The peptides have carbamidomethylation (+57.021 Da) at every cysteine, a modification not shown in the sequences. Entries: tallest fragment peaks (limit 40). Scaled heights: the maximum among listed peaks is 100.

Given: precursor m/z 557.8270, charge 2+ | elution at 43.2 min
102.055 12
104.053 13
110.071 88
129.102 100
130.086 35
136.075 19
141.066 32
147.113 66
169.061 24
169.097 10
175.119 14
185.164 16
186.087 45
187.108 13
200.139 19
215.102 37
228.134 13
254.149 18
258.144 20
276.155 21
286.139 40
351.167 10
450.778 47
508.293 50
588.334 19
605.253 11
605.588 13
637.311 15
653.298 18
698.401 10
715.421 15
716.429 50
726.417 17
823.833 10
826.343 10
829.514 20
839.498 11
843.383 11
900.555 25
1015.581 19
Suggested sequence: VDALKQAIEK, probability 0.99
Monoisotopic mass: 1113.6394 Da
Error: +0.1 ppm
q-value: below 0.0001
Residues the ladder does not order: Q6-A7
Peak annotations:
| m/z | ion |
|---|---|
| 102.055 | immonium E |
| 129.102 | y1-H2O |
| 130.086 | y1-NH3 |
| 147.113 | y1 |
| 187.108 | a2 |
| 215.102 | b2 |
| 258.144 | a3 |
| 276.155 | y2 |
| 286.139 | b3 |
| 450.778 | y8^2+ |
| 508.293 | y9^2+ |
| 588.334 | y5 |
| 716.429 | y6 |
| 726.417 | b7 |
| 829.514 | y7 |
| 839.498 | b8 |
| 900.555 | y8 |
| 1015.581 | y9 |

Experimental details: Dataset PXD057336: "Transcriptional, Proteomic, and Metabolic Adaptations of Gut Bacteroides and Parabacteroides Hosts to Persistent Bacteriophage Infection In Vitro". Proteins were digested with trypsin. Which instrument and fragmentation? Orbitrap Exploris 480 and HCD.